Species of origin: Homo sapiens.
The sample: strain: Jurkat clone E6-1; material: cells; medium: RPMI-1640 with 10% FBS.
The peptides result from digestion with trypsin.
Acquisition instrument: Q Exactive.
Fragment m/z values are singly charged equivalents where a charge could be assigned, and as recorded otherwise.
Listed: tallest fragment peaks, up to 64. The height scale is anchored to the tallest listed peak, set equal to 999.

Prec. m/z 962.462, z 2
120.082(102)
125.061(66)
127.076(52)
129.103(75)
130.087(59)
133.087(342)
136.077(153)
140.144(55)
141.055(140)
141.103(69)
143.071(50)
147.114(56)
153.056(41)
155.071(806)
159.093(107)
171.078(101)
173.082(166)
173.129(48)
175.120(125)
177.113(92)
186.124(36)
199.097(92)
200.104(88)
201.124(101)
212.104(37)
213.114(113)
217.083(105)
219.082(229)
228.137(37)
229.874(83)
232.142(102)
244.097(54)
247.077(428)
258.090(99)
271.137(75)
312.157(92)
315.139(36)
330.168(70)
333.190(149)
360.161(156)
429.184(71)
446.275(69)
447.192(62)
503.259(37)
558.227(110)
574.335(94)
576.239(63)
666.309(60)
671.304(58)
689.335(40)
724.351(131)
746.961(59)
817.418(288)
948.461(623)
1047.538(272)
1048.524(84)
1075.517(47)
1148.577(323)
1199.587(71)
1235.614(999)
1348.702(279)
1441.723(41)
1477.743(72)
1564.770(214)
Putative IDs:
#1 DMLSELSTVMNEQITGR (prob. 0.99)
Share of listed intensity explained: 57% | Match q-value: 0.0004 | From protein: Dedicator of cytokinesis protein 10 (DOCK10, Q96BY6) | Position in protein: 2136-2152 | Residues whose order the peaks leave open: D1-M2, N11-E12
Annotation:
120.082(102) ?
125.061(66) ?
127.076(52) ?
129.103(75) ?
130.087(59) ?
133.087(342) ?
136.077(153) ?
140.144(55) ?
141.055(140) ?
141.103(69) ?
143.071(50) ?
147.114(56) ?
153.056(41) ?
155.071(806) ?
159.093(107) ?
171.078(101) ?
173.082(166) ?
173.129(48) internal LS-CO
175.120(125) y1
177.113(92) ?
186.124(36) ?
199.097(92) ?
200.104(88) ?
201.124(101) internal LS
212.104(37) ?
213.114(113) ?
217.083(105) internal SE
219.082(229) a2
228.137(37) ?
229.874(83) ?
232.142(102) y2
244.097(54) ?
247.077(428) b2
258.090(99) ?
271.137(75) ?
312.157(92) internal LSE-H2O
315.139(36) ?
330.168(70) internal LSE
333.190(149) y3
360.161(156) b3
429.184(71) b4-H2O
446.275(69) y4
447.192(62) b4
503.259(37) ?
558.227(110) b5-H2O
574.335(94) y5
576.239(63) b5
666.309(60) ?
671.304(58) b6-H2O
689.335(40) ?
724.351(131) ?
746.961(59) ?
817.418(288) y7
948.461(623) y8
1047.538(272) y9
1048.524(84) ?
1075.517(47) ?
1148.577(323) y10
1199.587(71) ?
1235.614(999) y11
1348.702(279) y12
1441.723(41) ?
1477.743(72) y13
1564.770(214) y14